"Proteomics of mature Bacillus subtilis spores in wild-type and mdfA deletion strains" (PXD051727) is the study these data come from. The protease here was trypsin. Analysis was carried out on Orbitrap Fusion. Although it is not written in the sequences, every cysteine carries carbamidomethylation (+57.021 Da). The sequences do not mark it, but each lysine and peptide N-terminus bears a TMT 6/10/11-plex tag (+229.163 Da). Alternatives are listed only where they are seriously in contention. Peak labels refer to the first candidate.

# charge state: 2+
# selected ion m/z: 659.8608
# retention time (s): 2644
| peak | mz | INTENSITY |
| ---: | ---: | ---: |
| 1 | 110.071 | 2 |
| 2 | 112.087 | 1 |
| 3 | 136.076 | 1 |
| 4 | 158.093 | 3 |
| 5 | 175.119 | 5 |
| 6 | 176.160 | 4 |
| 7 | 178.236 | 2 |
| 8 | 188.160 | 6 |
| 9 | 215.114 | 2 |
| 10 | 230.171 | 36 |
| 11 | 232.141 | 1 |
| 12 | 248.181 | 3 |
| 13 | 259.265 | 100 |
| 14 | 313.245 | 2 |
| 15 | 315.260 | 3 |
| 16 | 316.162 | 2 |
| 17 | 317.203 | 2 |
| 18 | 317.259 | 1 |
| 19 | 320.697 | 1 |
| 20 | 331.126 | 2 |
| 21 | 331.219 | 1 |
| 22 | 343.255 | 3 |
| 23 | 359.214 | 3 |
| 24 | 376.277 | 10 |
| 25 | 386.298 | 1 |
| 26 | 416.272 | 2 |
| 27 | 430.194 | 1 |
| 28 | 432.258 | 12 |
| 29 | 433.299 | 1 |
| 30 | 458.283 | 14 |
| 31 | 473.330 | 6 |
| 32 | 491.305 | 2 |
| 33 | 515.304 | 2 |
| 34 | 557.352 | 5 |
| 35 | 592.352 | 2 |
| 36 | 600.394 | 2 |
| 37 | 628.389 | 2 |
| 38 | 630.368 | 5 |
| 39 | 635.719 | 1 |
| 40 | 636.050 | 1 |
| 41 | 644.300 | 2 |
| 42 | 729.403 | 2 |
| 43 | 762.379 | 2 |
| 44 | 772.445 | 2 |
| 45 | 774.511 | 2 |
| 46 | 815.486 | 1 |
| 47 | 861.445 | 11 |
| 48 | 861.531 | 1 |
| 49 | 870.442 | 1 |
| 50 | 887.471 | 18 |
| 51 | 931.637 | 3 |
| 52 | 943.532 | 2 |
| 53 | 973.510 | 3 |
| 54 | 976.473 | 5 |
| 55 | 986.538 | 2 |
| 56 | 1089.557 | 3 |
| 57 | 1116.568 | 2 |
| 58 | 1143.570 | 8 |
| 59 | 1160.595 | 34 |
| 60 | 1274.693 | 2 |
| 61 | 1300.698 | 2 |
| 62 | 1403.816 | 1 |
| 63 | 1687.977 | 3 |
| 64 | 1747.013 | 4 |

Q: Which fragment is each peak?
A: 175.119 = y1+ | 232.141 = y2+ | 432.258 = y4+ | 762.379 = y7+ | 861.445 = y8+ | 976.473 = y9+ | 343.255 = b1+ | 458.283 = b2+ | 557.352 = b3+ | 772.445 = b5+ | 887.471 = b6+ | 986.538 = b7+ | 158.093 = y1-NH3+ | 215.114 = y2-NH3+ | 316.162 = y3-NH3+ | 644.300 = y6-NH3+ | 870.442 = b6-NH3+ | 315.260 = a1+ | 331.126 = internal-TND | 430.194 = internal-DVTN | 112.087 = imm R-NH3 | 230.171 = cleaved tag

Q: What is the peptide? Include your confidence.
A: {"LDVTNDVTGR": 0.99}

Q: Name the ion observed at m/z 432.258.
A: At m/z 432.258: y4+, corresponding to the last 4 residues (VTGR), charge 1+.

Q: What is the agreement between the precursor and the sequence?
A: The computed m/z is 659.8618; the error is therefore -1.6 ppm.

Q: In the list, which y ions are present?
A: y1, y2, y4, y7, y8 and y9.